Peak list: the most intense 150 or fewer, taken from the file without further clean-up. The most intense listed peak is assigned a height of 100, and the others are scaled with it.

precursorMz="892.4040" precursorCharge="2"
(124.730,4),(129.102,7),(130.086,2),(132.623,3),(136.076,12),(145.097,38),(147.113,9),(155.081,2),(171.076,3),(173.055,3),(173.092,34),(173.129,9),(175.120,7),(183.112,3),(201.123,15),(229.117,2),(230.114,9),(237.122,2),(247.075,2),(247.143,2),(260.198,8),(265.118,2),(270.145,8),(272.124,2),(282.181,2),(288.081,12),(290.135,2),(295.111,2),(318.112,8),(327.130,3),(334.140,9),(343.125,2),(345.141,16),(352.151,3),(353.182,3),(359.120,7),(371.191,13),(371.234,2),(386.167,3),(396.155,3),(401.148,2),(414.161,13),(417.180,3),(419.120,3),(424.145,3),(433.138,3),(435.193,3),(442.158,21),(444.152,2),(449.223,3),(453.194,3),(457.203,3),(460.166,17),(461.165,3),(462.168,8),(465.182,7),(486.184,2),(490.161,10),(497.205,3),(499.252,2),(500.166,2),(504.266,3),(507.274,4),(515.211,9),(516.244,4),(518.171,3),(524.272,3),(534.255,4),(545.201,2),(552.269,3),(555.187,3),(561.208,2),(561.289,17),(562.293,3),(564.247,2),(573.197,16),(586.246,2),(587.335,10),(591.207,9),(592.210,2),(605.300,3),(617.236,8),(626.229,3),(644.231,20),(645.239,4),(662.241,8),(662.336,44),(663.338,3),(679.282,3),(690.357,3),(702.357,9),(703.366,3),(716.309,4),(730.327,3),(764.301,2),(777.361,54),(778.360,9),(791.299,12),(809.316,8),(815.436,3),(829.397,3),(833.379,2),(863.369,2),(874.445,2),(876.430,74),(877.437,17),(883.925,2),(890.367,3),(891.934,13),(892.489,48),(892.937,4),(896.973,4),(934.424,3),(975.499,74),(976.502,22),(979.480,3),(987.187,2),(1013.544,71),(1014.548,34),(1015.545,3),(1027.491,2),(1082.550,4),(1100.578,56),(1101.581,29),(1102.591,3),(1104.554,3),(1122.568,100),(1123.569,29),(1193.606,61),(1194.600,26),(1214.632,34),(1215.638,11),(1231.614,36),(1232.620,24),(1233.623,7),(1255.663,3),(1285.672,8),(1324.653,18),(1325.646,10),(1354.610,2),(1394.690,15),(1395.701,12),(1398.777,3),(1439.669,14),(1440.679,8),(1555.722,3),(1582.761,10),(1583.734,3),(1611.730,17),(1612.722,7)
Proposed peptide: TAGDDMAFVVDTGDEIK
Confidence in the match: almost certain
Modifications: none
Molecular formula: C75H118N18O30S
Calculated mass: 1782.7982 Da
Bond coverage: 14 of 16
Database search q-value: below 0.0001
Interpreted peaks: y1 (147.11); y2 (260.20); y4 (504.27); y5 (561.29); y6 (662.34); y7 (777.36); y8 (876.43); y9 (975.50); y10 (1122.57); y11 (1193.61); y12 (1324.65); y13 (1439.67); y15 (1611.73); b2 (173.09); b3 (230.11); b4 (345.14); b5 (460.17); b6 (591.21); b7 (662.24); b8 (809.32); y1-H2O (129.10); y1-NH3 (130.09); y10-H2O (1104.55); b2-H2O (155.08); b4-H2O (327.13); b5-H2O (442.16); b6-H2O (573.20); b7-H2O (644.23); b8-H2O (791.30); b9-H2O (890.37); a2 (145.10); int GD (173.06); int DM (247.08); int FV (247.14); int GDD (288.08); int DMA (318.11); int AGDD (359.12); int GDDM (419.12); int DDMA (433.14); int MAFV (449.22); int DMAF (465.18); b5 isotope (461.17); y5 isotope (562.29); b6 isotope (592.21); b7-H2O isotope (645.24); y6 isotope (663.34); y7 isotope (778.36); y8 isotope (877.44); y9 isotope (976.50); y10 isotope (1123.57); y11 isotope (1194.60); y12 isotope (1325.65); y13 isotope (1440.68); y15 isotope (1612.72)

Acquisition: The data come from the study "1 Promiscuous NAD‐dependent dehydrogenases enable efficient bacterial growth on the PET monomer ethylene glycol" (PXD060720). Organism(s): Paracoccus denitrificans SD1. Protease used: trypsin. Note that the data were acquired on Orbitrap Exploris 480 with HCD fragmentation.